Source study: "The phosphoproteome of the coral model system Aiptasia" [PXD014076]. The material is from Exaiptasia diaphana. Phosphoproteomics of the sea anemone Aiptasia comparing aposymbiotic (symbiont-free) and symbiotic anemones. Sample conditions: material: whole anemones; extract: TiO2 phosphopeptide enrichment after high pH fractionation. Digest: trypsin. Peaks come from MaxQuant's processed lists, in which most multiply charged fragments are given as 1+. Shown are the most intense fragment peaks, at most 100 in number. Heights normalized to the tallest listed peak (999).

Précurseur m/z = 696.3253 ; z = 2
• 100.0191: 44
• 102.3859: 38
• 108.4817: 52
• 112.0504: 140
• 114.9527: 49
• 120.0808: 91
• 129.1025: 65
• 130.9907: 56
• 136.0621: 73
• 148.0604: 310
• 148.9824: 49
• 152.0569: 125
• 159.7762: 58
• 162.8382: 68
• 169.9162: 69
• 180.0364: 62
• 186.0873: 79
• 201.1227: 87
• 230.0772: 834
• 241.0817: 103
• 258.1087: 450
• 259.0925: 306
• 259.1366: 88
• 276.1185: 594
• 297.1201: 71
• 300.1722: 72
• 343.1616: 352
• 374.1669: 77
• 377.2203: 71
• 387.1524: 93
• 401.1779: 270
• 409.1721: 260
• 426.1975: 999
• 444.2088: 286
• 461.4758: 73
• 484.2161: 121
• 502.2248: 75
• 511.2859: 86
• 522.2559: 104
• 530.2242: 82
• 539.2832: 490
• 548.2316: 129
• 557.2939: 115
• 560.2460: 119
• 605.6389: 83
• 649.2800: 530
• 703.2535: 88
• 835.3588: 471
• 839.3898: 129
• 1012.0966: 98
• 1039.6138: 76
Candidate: DNLTLWTSGQQE, 99%
Chemical formula: C59H90N16O23
Intensity explained: 70%
Backbone bonds with an ion: 8 of 11
Specificity: one end was not made by the enzyme
Order taken from the database: D1-N2, S8-Q10
What each peak is: 426.1975 is b4-H2O; 230.0772 is b2; 276.1185 is y2; 649.2800 is y6; 539.2832 is b5-H2O; 835.3588 is y7; 258.1087 is y2-H2O; 343.1616 is b3; 148.0604 is y1; 259.0925 is y2-NH3; 444.2088 is b4; 401.1779 is internal SGQQ; 548.2316 is y5; 557.2939 is b5; 387.1524 is y3-NH3; 530.2242 is y5-H2O; 186.0873 is internal GQ; 374.1669 is internal TSGQ; 300.1722 is internal LW